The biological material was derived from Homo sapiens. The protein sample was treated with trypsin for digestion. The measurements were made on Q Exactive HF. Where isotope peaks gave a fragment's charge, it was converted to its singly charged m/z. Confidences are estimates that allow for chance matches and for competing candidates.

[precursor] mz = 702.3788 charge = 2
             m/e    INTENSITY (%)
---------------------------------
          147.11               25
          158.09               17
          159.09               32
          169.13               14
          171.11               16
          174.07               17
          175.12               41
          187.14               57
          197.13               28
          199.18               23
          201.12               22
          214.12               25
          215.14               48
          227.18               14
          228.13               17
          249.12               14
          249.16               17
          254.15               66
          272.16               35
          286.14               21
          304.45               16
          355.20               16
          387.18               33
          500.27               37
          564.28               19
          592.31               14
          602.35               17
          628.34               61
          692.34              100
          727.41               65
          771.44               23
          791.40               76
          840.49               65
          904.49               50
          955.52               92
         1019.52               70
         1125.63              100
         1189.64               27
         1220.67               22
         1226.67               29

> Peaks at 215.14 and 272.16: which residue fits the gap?
They sit 57.02 apart, and that matches glycine (G) (residue mass 57.02).

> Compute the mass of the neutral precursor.
1402.743 Da, i.e. (m/z − 1.00728) × 2.

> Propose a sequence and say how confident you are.
#1 ITGLDLVQEM[+15.9949]IR [very high, 99%]

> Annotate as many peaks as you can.
y1 +R (175.12), y4 +EM[+15.9949]I (564.28), y5 +Q (692.34), y6 +V (791.40), y7 +L (904.49), y8 +D (1019.52), y10 +GL (1189.64), b2 +IT (215.14), b3 +G (272.16), b5 +LD (500.27), b8 +LVQ (840.49), y1-NH3 (158.09), y5-CH4SO (628.34), y6-CH4SO (727.41), y8-CH4SO (955.52), y10-CH4SO (1125.63), y11-CH4SO (1226.67), b2-H2O (197.13), b3-H2O (254.15), a2 (187.14), internal-GL (171.11), internal-VQ (228.13), internal-GLD (286.14)

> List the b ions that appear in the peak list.
b2, b3, b5 and b8.

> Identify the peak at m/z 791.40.
m/z 791.40 is labelled y6, which refers to the last 6 residues (VQEMIR), charge 1+.

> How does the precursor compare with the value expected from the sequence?
Error -4.2 ppm vs. calculated m/z 702.3818.

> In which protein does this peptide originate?
Propionyl-CoA carboxylase alpha chain, mitochondrial (PCCA, P05165), residues 364 to 375.